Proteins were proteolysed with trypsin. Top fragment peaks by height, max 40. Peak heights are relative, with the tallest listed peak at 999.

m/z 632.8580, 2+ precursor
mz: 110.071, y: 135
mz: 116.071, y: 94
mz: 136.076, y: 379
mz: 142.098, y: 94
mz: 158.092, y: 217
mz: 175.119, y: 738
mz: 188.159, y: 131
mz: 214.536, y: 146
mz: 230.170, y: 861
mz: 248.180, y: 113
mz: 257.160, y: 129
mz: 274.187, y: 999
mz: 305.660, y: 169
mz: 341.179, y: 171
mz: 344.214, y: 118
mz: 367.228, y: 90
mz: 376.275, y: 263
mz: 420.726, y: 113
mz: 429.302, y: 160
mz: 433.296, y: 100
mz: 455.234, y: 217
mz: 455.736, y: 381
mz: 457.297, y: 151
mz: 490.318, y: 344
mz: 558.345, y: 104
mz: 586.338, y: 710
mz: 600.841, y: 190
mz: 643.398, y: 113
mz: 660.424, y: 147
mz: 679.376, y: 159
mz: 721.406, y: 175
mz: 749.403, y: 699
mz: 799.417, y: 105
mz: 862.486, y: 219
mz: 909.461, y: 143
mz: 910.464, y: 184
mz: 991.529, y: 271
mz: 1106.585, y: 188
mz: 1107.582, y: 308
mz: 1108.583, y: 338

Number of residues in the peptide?
Residue count: 9.

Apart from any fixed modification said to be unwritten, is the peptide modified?
The answer is yes: a TMT 6/10/11-plex tag on the N-terminus.

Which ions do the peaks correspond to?
175.12	y1+ +R
274.19	y2+ +V
679.38	y5+ +YIE
344.21	b2+ +(tmt)-GG
457.30	b3+ +I
586.34	b4+ +E
749.40	b5+ +Y
862.49	b6+ +I
991.53	b7+ +E
158.09	y1-NH3+
257.16	y2-NH3+
429.30	a3+
558.35	a4+
721.41	a5+
136.08	Y immonium
230.17	intact tag

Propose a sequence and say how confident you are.
1. (tmt)-GGIEYIEVR: 0.99

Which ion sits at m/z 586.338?
Identity of m/z 586.338: b4+ - the first 4 residues (GGIE), charge 1+.

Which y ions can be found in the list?
y1, y2 and y5.

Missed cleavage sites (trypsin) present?
There are none.